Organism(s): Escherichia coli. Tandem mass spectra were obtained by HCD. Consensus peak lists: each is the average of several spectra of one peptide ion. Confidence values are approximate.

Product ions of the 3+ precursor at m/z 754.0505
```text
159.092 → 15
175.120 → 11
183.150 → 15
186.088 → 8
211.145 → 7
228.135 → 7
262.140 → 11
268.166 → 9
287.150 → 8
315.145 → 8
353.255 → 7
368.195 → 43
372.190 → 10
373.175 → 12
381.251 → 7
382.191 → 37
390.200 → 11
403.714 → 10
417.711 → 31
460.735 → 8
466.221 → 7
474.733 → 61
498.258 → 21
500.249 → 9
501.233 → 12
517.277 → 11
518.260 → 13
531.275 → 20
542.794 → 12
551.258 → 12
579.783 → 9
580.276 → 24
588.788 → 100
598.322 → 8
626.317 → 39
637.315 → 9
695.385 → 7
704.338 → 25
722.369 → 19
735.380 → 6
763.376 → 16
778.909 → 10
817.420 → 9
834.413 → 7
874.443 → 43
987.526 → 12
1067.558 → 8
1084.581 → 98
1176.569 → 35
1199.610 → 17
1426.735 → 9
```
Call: FRGHQHANLDPLGLWQQDK, probability 99%
Modified residues: none
Calculated mass: 2259.1297 Da
Matched intensity: 89%
Bonds covered: 14 of 18
Protein's organism: Escherichia coli
Peak identities:
```text
159.092 → 15 [Imm-W]
175.120 → 11 [?]
183.150 → 15 [internal PL-CO]
186.088 → 8 [internal AN]
211.145 → 7 [internal PL]
228.135 → 7 [internal NL]
262.140 → 11 [y(2)]
268.166 → 9 [internal PLG]
287.150 → 8 [b(2)-NH3]
315.145 → 8 [internal WQ]
353.255 → 7 [?]
368.195 → 43 [?]
372.190 → 10 [y(3)-H2O]
373.175 → 12 [y(3)-NH3]
381.251 → 7 [internal PLGL]
382.191 → 37 [b(6)++]
390.200 → 11 [y(3)]
403.714 → 10 [?]
417.711 → 31 [b(7)++]
460.735 → 8 [?]
466.221 → 7 [b(8)-NH3++]
474.733 → 61 [b(8)++]
498.258 → 21 [b(4)]
500.249 → 9 [y(4)-H2O]
501.233 → 12 [y(4)-NH3]
517.277 → 11 [?]
518.260 → 13 [y(4)]
531.275 → 20 [b(9)++]
542.794 → 12 [y(9)++]
551.258 → 12 [?]
579.783 → 9 [b(10)-H2O++]
580.276 → 24 [b(10)-NH3++]
588.788 → 100 [b(10)++]
598.322 → 8 [a(5)]
626.317 → 39 [b(5)]
637.315 → 9 [b(11)++]
695.385 → 7 [internal PLGLWQ]
704.338 → 25 [y(5)]
722.369 → 19 [b(13)++]
735.380 → 6 [a(6)]
763.376 → 16 [b(6)]
778.909 → 10 [b(14)++]
817.420 → 9 [y(6)]
834.413 → 7 [b(7)]
874.443 → 43 [y(7)]
987.526 → 12 [y(8)]
1067.558 → 8 [y(9)-NH3]
1084.581 → 98 [y(9)]
1176.569 → 35 [b(10)]
1199.610 → 17 [y(10)]
1426.735 → 9 [y(12)]
```